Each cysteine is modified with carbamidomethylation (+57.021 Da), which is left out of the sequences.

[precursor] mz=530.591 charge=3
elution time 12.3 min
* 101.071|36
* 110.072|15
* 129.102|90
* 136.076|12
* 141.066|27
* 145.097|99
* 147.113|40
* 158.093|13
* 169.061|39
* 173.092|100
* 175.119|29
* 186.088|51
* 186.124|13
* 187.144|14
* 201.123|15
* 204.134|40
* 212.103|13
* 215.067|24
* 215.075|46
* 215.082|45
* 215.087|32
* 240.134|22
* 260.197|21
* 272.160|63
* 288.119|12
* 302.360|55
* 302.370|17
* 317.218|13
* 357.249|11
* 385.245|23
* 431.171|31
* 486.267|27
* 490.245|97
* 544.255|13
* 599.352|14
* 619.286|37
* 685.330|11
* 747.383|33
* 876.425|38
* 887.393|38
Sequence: ANQTAEVQ(+0.98)KEPSMR
Est. probability: 85%
Could also be: n/a
Mods: deamidation on Q8
Molecular formula: C64H108N20O25S
Monoisotopic mass: 1588.7515 Da
Intensity explained: 28%
Backbone bonds with an ion: 6 of 13
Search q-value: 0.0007
Source protein: Dihydrolipoyllysine-residue succinyltransferase component of 2-oxoglutarate dehydrogenase complex (sucB, Q5ZY40)
Residues: 158-171
Residues the ladder does not order: A1-N2, Q3-V7, P11-M13
Annotation: 490.25 -> y4, 186.09 -> b2, 169.06 -> b2-NH3, 876.43 -> y7, 619.29 -> y5, 101.07 -> immonium Q, 747.38 -> y6, 175.12 -> y1, 158.09 -> a2, 544.26 -> y9-NH3 2+

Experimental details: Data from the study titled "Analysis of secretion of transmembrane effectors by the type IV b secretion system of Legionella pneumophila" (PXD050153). Species sampled: Legionella pneumophila. Peptides were produced with trypsin as the protease. The measurements used Q Exactive as the mass spectrometer and HCD for fragmentation.